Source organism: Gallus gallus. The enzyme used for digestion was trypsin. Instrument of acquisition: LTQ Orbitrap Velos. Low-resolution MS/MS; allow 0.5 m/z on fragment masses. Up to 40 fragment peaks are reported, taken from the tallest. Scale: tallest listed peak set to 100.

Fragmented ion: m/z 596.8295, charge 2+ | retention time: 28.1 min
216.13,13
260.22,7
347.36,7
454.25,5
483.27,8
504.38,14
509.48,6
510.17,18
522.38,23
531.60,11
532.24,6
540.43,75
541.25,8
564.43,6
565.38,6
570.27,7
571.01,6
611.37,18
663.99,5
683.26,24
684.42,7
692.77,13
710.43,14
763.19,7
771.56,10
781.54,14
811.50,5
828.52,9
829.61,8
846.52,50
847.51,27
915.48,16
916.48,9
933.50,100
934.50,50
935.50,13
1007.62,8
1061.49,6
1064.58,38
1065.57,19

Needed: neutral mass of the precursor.
A neutral mass of 1191.644 Da follows from (m/z − 1.00728) × 2.

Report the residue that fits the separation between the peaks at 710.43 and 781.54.
The residue matching the gap of 71.11 is alanine (A), residue mass 71.04.

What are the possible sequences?
KGPEAVTYSKL (prob. 0.99)

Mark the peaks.
y2 +KL	260.22
y3 +S	347.36
y4 +Y	510.17
y5 +T	611.37
y6 +V	710.43
y7 +A	781.54
y9 +PE	1007.62
y9^2	504.38
y10 +G	1064.58
b5	483.27
b7 +VT	683.26
b8 +Y	846.52
b9 +S	933.50
b10 +K	1061.49
b10^2	531.60
b6-18	564.43
b6-17	565.38
b8-18	828.52
b9-18	915.48
b7+i	684.42
b8+i	847.51
b9+i	934.50
y10+i	1065.57

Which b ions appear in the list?
b5, b7, b8, b9 and b10.

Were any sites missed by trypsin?
2: after K1 and K10.